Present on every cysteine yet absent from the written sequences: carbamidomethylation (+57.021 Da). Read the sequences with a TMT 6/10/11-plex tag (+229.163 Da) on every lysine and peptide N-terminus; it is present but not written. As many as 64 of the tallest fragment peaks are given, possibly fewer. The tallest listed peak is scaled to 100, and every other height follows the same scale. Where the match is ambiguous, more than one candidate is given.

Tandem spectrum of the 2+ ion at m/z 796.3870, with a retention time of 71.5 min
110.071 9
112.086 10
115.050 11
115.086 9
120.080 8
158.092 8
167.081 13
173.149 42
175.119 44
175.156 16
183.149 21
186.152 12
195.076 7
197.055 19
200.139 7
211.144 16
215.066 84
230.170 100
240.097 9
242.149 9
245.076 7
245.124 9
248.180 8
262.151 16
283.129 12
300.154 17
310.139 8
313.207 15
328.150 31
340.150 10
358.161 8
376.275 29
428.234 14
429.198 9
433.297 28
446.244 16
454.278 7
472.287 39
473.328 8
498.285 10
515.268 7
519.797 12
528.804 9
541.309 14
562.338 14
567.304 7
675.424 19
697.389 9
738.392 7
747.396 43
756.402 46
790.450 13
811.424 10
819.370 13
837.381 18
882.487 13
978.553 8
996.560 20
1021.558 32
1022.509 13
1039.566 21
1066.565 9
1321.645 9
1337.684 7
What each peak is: 120.080 [imm F]; 230.170 [tag ion]; 376.275 [y1]; 428.234 [b2-H3PO4]; 433.297 [y2]; 562.338 [y3]; 675.424 [y4]; 747.396 [precursor-H3PO4^2]; 790.450 [y5]; 819.370 [b5-H3PO4]; 1066.565 [y7]
Possible peptides:
* T[Phospho]DFEDIEGK, probability 99%
Formula: C61[13C]8H109N12[15N]2O26P
Share of listed intensity explained: 26%
Bond coverage: 6 of 8
From protein: Cohesin subunit SA-2 (STAG2, Q8N3U4)
Residues: 25-33
Precursor neutral mass: 1590.759 Da
Residues whose order the peaks leave open: T1-D2, F3-E4

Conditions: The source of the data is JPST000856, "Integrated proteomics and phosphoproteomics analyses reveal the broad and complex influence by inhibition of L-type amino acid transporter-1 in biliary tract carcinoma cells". Species sampled: Homo sapiens. The sample: strain: HuCCT1; material: biliary tract cancer cells; extract: IMAC phosphopeptide enrichment. Proteolysis: trypsin. Data acquired on Q Exactive.